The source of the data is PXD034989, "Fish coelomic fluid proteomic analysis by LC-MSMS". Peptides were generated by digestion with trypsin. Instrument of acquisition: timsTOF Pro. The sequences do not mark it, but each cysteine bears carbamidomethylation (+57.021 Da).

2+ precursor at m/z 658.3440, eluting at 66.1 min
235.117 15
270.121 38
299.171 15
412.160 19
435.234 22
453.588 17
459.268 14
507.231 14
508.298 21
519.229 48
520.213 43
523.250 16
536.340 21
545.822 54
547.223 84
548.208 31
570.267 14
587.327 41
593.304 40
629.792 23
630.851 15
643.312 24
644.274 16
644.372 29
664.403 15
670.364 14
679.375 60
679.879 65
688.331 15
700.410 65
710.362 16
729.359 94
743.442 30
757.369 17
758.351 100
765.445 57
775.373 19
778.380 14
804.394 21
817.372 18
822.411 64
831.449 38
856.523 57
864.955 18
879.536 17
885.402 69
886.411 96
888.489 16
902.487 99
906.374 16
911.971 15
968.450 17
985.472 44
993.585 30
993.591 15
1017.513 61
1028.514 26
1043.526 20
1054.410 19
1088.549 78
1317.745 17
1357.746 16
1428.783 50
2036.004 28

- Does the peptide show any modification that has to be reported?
  No.

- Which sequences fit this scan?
  NLADAMLQVANR
Reliability: secure
Competing matches: n/a

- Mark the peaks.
  b3 (299.171), y4 (459.268), y5 (587.327), y6 (700.410), b7 (729.359), y7 (831.449), y8 (902.487), y9 (1017.513), y10 (1088.549)

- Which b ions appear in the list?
  b3 and b7.

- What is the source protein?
  Glypican-1 (A0A8C7VCJ1, Oncorhynchus mykiss), residues 291 to 302; it is shared, with other genes numbering 6.